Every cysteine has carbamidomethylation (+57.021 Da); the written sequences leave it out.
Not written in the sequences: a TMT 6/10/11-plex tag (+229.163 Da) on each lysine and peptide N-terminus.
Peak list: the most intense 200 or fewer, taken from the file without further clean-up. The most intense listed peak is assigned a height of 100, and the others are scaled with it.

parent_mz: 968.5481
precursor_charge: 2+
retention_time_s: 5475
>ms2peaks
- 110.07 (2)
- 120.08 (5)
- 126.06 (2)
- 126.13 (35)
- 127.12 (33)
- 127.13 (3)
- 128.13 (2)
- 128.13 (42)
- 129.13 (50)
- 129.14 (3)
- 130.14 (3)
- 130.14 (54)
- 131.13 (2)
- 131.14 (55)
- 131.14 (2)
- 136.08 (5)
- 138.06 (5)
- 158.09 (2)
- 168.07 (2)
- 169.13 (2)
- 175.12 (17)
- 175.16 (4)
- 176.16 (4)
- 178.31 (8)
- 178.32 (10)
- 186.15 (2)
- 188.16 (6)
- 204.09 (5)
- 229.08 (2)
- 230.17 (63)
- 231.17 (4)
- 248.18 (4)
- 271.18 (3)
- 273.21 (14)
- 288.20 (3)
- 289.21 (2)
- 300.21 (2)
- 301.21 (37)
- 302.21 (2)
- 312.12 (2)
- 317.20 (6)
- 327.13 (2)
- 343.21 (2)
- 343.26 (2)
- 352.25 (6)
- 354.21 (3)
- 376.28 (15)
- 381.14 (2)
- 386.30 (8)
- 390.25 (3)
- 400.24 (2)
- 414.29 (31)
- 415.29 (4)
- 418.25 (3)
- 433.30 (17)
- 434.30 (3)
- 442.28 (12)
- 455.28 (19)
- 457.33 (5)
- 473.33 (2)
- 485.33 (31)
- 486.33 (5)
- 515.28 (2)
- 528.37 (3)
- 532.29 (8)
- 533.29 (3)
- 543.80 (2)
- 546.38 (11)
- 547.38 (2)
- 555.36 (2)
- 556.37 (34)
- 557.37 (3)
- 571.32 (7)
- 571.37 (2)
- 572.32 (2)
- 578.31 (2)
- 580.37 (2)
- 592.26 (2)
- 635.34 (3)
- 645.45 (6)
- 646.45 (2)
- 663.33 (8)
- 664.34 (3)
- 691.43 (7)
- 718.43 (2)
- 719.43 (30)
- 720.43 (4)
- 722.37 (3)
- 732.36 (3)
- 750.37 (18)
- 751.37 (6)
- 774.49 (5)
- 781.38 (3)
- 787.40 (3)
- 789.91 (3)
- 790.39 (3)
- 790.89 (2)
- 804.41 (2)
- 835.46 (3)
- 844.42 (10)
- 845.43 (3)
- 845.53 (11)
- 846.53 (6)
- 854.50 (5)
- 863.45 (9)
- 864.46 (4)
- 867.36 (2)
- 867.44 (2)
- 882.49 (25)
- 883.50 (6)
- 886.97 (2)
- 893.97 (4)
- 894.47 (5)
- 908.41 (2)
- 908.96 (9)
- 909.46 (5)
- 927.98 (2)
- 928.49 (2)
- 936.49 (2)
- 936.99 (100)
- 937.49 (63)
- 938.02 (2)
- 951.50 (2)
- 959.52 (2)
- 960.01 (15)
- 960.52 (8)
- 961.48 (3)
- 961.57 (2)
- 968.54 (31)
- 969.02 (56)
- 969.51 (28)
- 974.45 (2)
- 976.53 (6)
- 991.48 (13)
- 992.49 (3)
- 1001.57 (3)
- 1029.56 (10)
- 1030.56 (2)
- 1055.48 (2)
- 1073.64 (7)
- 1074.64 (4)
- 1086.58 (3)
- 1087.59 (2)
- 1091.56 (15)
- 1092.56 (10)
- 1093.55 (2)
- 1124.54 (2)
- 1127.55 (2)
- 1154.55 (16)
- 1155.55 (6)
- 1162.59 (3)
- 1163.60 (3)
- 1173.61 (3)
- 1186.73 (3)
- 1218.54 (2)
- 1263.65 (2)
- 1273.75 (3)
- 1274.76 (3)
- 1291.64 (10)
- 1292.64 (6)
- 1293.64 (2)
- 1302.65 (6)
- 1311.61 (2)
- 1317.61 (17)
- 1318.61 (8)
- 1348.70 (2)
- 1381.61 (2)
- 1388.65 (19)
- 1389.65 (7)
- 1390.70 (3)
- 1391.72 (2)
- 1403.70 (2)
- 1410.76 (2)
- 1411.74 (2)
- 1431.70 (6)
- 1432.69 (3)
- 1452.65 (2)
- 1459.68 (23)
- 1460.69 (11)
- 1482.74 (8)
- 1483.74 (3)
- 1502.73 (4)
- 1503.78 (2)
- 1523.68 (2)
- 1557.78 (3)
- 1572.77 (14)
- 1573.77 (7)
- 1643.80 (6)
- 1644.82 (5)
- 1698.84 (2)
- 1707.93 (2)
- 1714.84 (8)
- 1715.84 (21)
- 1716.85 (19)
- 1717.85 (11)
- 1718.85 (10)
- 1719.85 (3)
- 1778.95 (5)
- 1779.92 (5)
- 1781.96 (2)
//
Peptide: STNMSILDAEVLGK, near certain
Mods: only the fixed ones
Intensity explained: 37%
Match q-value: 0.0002
Order taken from the database: none
Ion assignments: 126.13 -> reporter, 127.12 -> reporter, 127.13 -> reporter, 128.13 -> reporter, 128.13 -> reporter, 129.13 -> reporter, 129.14 -> reporter, 130.14 -> reporter, 130.14 -> reporter, 131.13 -> reporter, 131.14 -> reporter, 131.14 -> reporter, 230.17 -> whole tag, 231.17 -> whole tag isotope, 317.20 -> b1, 376.28 -> y1, 390.25 -> a2, 400.24 -> b2-18, 418.25 -> b2, 433.30 -> y2, 434.30 -> y2 isotope, 528.37 -> y3-18, 532.29 -> b3, 533.29 -> b3 isotope, 546.38 -> y3, 547.38 -> y3 isotope, 635.34 -> a4, 645.45 -> y4, 646.45 -> y4 isotope, 663.33 -> b4, 664.34 -> b4 isotope, 722.37 -> a5, 732.36 -> b5-18, 750.37 -> b5, 751.37 -> b5 isotope, 774.49 -> y5, 835.46 -> a6, 845.43 -> b6-18, 845.53 -> y6, 846.53 -> y6 isotope, 863.45 -> b6, 864.46 -> b6 isotope, 968.54 -> parent^2+, 976.53 -> b7, 1073.64 -> y8, 1074.64 -> y8 isotope, 1091.56 -> b8, 1092.56 -> b8 isotope, 1162.59 -> b9, 1163.60 -> b9 isotope, 1186.73 -> y9, 1263.65 -> a10, 1273.75 -> y10, 1274.76 -> y10 isotope, 1291.64 -> b10, 1292.64 -> b10 isotope, 1293.64 -> b10 2nd isotope, 1390.70 -> b11, 1391.72 -> b11 isotope, 1503.78 -> b12

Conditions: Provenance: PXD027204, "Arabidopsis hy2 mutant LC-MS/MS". Species: Arabidopsis thaliana. Peptides were produced with trypsin as the protease. Instrument: Orbitrap Fusion Lumos; fragmentation: HCD.